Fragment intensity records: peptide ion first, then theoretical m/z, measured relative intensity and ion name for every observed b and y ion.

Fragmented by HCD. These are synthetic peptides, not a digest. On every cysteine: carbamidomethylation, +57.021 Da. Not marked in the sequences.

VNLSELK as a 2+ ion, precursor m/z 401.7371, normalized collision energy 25
147.113 ... 12 [y1],
214.119 ... 50 [b2],
260.197 ... 29 [y2],
295.181 ... 1 [y5++],
327.203 ... 4 [b3],
352.203 ... 1 [y6++],
389.239 ... 8 [y3],
476.271 ... 41 [y4],
543.277 ... 1 [b5],
589.356 ... 90 [y5],
703.398 ... 100 [y6]

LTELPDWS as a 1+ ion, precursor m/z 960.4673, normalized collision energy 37
215.139 ... 70 [b2],
292.129 ... 100 [y2],
344.182 ... 65 [b3],
407.156 ... 10 [y3],
457.266 ... 5 [b4],
504.209 ... 60 [y4],
617.293 ... 6 [y5]

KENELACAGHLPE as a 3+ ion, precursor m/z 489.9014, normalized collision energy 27
148.060 ... 35 [y1],
245.113 ... 48 [y2],
251.119 ... 5 [b4++],
258.145 ... 3 [b2],
307.661 ... 18 [b5++],
312.161 ... 8 [y6++],
343.179 ... 15 [b6++],
358.197 ... 7 [y3],
372.188 ... 6 [b3],
392.176 ... 42 [y7++],
423.195 ... 3 [b7++],
427.695 ... 9 [y8++],
501.230 ... 100 [b4],
552.278 ... 24 [y5],
555.753 ... 37 [b10++],
612.296 ... 29 [b11++],
614.314 ... 84 [b5],
623.315 ... 45 [y6],
685.352 ... 64 [b6],
783.345 ... 48 [y7],
845.382 ... 10 [b7],
854.383 ... 13 [y8]

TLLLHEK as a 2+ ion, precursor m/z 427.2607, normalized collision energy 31
147.113 ... 9 [y1],
215.139 ... 40 [b2],
276.155 ... 8 [y2],
320.195 ... 5 [y5++],
328.223 ... 5 [b3],
376.737 ... 8 [y6++],
413.214 ... 40 [y3],
526.298 ... 33 [y4],
578.366 ... 1 [b5],
639.382 ... 100 [y5],
707.409 ... 1 [b6],
752.466 ... 10 [y6]

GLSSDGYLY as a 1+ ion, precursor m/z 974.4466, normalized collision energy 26
171.113 ... 7 [b2],
182.081 ... 2 [y1],
258.145 ... 14 [b3],
295.165 ... 29 [y2],
345.177 ... 4 [b4],
458.229 ... 7 [y3],
460.204 ... 30 [b5],
515.250 ... 5 [y4],
517.225 ... 16 [b6],
680.289 ... 100 [b7],
717.309 ... 7 [y6],
793.373 ... 54 [b8],
804.341 ... 9 [y7],
917.425 ... 1 [y8]

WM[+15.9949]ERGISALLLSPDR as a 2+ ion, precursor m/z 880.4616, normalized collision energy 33
175.119 ... 100 [y1],
334.122 ... 3 [b2],
387.199 ... 19 [y3],
474.224 ... 21 [b8++],
474.231 ... 21 [y4],
530.766 ... 2 [b9++],
587.308 ... 14 [b10++],
587.315 ... 14 [y5],
619.266 ... 3 [b4],
649.383 ... 34 [y12++],
700.399 ... 10 [y6],
713.904 ... 13 [y13++],
813.483 ... 8 [y7],
884.520 ... 7 [y8],
971.552 ... 19 [y9],
1060.524 ... 4 [b9],
1084.636 ... 3 [y10],
1141.658 ... 26 [y11],
1286.693 ... 4 [b11]

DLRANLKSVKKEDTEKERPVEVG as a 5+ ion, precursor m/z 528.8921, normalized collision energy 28
175.108 ... 67 [y2],
229.118 ... 9 [b2],
418.594 ... 18 [b11+++],
499.951 ... 8 [b13+++],
500.271 ... 17 [y5],
563.341 ... 11 [b10++],
576.648 ... 11 [b15+++],
619.346 ... 20 [b16+++],
653.357 ... 9 [y17+++],
683.383 ... 23 [b6],
749.423 ... 14 [b13++],
822.782 ... 100 [b21+++],
864.468 ... 9 [b15++]

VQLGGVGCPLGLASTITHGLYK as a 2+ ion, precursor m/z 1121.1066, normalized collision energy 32
147.113 ... 4 [y1],
228.134 ... 67 [b2],
310.176 ... 11 [y2],
341.218 ... 12 [b3],
455.261 ... 21 [b5],
480.282 ... 25 [y4],
554.330 ... 12 [b6],
611.351 ... 8 [b7],
617.341 ... 27 [y5],
718.388 ... 31 [y6],
735.919 ... 22 [y14++],
771.382 ... 12 [b8],
815.935 ... 7 [y15++],
831.472 ... 11 [y7],
844.445 ... 7 [y16++],
922.490 ... 6 [y18++],
932.520 ... 12 [y8],
951.001 ... 10 [y19++],
1007.543 ... 16 [y20++],
1019.552 ... 23 [y9],
1038.540 ... 5 [b11],
1071.572 ... 4 [y21++],
1090.589 ... 39 [y10],
1203.673 ... 12 [y11],
1260.695 ... 46 [y12],
1373.779 ... 7 [y13],
1470.832 ... 100 [y14],
1630.862 ... 13 [y15],
1687.884 ... 45 [y16],
1786.952 ... 6 [y17],
1900.995 ... 14 [y19]

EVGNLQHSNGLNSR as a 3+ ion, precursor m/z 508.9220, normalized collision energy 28
175.119 ... 8 [y1],
229.118 ... 14 [b2],
376.194 ... 21 [y3],
442.720 ... 23 [y8++],
506.750 ... 11 [y9++],
546.299 ... 12 [y5],
563.292 ... 28 [y10++],
620.313 ... 13 [y11++],
632.307 ... 9 [b12++],
648.824 ... 100 [y12++],
660.342 ... 3 [y6],
747.374 ... 12 [y7],
884.433 ... 9 [y8]

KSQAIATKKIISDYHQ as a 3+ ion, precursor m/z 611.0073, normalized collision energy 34
147.076 ... 100 [y1],
216.134 ... 15 [b2],
284.135 ... 73 [y2],
344.193 ... 8 [b3],
415.230 ... 14 [b4],
447.199 ... 54 [y3],
478.798 ... 23 [b9++],
528.314 ... 19 [b5],
535.340 ... 22 [b10++],
562.226 ... 12 [y4],
591.882 ... 8 [b11++],
599.351 ... 16 [b6],
649.258 ... 47 [y5],
652.354 ... 20 [y11++],
692.912 ... 13 [b13++],
700.399 ... 19 [b7],
708.896 ... 7 [y12++],
744.414 ... 5 [y13++],
762.342 ... 57 [y6],
774.443 ... 14 [b14++],
808.444 ... 5 [y14++],
828.494 ... 26 [b8],
842.973 ... 6 [b15++],
851.960 ... 20 [y15++],
875.426 ... 43 [y7],
1003.521 ... 21 [y8],
1131.616 ... 6 [y9],
1232.663 ... 4 [y10],
1303.700 ... 7 [y11]

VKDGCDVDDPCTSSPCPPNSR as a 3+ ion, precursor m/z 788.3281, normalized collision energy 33
175.119 ... 2 [y1],
228.171 ... 3 [b2],
237.127 ... 1 [y4++],
262.151 ... 1 [y2],
285.653 ... 16 [y5++],
343.198 ... 2 [b3],
365.669 ... 4 [y6++],
376.194 ... 1 [y3],
414.195 ... 26 [y7++],
457.711 ... 5 [y8++],
473.247 ... 10 [y4],
502.703 ... 3 [b9++],
551.229 ... 2 [b10++],
560.250 ... 2 [b5],
570.299 ... 57 [y5],
631.245 ... 2 [b11++],
631.766 ... 1 [y11++],
675.277 ... 7 [b6],
680.293 ... 5 [y12++],
681.769 ... 1 [b12++],
725.285 ... 1 [b13++],
730.330 ... 11 [y6],
774.345 ... 6 [b7],
827.383 ... 100 [y7],
889.372 ... 7 [b8],
914.415 ... 21 [y8],
1001.447 ... 24 [y9],
1004.399 ... 32 [b9],
1101.452 ... 1 [b10],
1102.495 ... 13 [y10],
1261.482 ... 3 [b11],
1359.578 ... 1 [y12],
1362.530 ... 1 [b12],
1536.594 ... 1 [b14]